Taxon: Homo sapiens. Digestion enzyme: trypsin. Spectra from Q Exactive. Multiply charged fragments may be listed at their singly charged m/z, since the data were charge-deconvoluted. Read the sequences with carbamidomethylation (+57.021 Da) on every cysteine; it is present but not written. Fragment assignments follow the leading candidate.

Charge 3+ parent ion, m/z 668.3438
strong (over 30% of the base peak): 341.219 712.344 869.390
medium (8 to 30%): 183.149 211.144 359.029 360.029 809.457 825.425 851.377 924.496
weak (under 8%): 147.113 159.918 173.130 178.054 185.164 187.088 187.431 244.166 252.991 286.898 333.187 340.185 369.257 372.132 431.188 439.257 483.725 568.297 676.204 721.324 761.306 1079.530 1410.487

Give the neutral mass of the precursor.
2002.010 Da; that is (m/z − 1.00728) times 3.

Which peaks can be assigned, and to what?
m/z 147.113: y1 +K
m/z 244.166: y2 +P
m/z 341.219: y3 +P
m/z 712.344: y6 +PCN
m/z 825.425: y7 +L
m/z 924.496: y8 +V
m/z 211.144: b2 +PL
m/z 340.185: b3 +E
m/z 439.257: b4 +V
m/z 568.297: b5 +E
m/z 869.390: b8 +EGD
m/z 1079.530: b10 +PI
m/z 851.377: b8-H2O
m/z 183.149: a2
m/z 372.132: internal-PCN

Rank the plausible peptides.
PLEVEEGDPIVLPCNPPK
Assignment confidence: 99%
Alternative assignments: none found

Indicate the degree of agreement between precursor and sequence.
The error is +0.7 ppm relative to the theoretical m/z of 668.3433.

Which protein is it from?
Neural cell adhesion molecule L1-like protein (CHL1, O00533), residues 140 to 157.